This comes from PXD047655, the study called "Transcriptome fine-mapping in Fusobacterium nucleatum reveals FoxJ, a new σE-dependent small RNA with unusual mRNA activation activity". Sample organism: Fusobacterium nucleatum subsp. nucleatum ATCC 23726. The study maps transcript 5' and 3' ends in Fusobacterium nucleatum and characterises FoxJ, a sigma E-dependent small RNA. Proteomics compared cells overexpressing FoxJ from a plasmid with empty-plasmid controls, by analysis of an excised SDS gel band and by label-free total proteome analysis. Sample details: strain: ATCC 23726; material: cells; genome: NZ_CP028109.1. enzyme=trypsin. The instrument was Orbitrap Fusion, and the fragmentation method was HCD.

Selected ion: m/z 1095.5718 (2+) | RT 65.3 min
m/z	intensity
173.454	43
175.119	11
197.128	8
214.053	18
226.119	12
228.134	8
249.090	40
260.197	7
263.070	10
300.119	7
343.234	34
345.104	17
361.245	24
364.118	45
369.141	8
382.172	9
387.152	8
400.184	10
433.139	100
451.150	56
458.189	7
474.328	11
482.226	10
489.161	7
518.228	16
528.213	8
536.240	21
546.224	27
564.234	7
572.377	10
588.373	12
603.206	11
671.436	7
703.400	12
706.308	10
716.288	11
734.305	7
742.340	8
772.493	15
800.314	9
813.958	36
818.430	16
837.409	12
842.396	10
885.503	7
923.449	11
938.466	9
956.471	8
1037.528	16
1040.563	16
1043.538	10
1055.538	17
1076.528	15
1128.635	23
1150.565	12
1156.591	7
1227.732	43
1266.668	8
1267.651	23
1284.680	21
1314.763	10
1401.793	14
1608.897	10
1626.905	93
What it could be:
1. TM(+15.99)DSIPGASSPASSITVTKPVK: 99%
Modifications: oxidation on M2 | Formula: C93H160N24O34S | Calculated monoisotopic mass: 2189.1249 Da | Explained intensity: 54% | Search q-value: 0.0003 | Protein match: Lipoprotein (HMPREF0397_1916, D5RFD1) | Taxon: Fusobacterium nucleatum | Precursor neutral mass: 2189.129 Da | Order taken from the database: T1-M2, P6-A8, P11-I15, T16-V17, T18-K19, P20-K22
Ion assignments:
  197.13 int(PV)
  226.12 int(PGA)
  249.09 b2
  263.07 int(M(+15.99)D)
  300.12 b3-CH4SO
  343.23 y3
  364.12 b3
  387.15 b4-CH4SO
  400.18 int(PGASS)
  433.14 b4-H2O
  451.15 b4
  536.24 a5
  546.22 b5-H2O
  564.23 b5
  572.38 y5
  772.49 y7
  813.96 y17^2+
  1227.73 y12
  1314.76 y13
  1401.79 y14
  1608.90 y17-H2O
  1626.91 y17